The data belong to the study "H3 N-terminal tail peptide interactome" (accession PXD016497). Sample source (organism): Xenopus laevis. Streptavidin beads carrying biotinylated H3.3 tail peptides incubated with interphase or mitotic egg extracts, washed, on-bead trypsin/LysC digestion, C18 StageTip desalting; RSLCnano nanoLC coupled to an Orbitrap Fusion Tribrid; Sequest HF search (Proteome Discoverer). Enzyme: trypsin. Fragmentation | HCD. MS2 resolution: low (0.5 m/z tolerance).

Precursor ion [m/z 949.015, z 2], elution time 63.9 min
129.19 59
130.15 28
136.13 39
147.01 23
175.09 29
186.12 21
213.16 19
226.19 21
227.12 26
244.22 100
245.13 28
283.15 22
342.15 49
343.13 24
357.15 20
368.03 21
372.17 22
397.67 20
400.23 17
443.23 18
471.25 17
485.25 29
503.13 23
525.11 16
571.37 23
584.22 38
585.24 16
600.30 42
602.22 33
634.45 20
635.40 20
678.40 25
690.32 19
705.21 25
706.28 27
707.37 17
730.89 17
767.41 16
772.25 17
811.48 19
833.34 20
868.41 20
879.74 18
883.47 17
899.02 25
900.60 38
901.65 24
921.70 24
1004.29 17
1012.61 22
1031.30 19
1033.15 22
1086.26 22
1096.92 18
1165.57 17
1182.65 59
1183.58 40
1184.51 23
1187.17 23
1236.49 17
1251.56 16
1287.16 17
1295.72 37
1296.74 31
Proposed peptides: {"TDQGTVIGLLNANPMKPK": "99%"}
Modifications: none
Calculated mass: 1896.0139 Da
Intensity explained: 38%
Cleavages seen: 9 of 17
Fragment assignments: [(129.19, "y1-H2O"), (147.01, "y1"), (226.19, "y2-H2O"), (227.12, "y2-NH3"), (244.22, "y2"), (372.17, "y3"), (485.25, "y4-H2O or b5-H2O"), (503.13, "b5"), (584.22, "b6-H2O"), (600.30, "y5"), (602.22, "b6"), (767.41, "y7-H2O"), (772.25, "b8"), (868.41, "b9-NH3"), (1012.61, "y9"), (1165.57, "b12-H2O or y11-NH3"), (1182.65, "y11"), (1295.72, "y12"), (1296.74, "y12 13C")]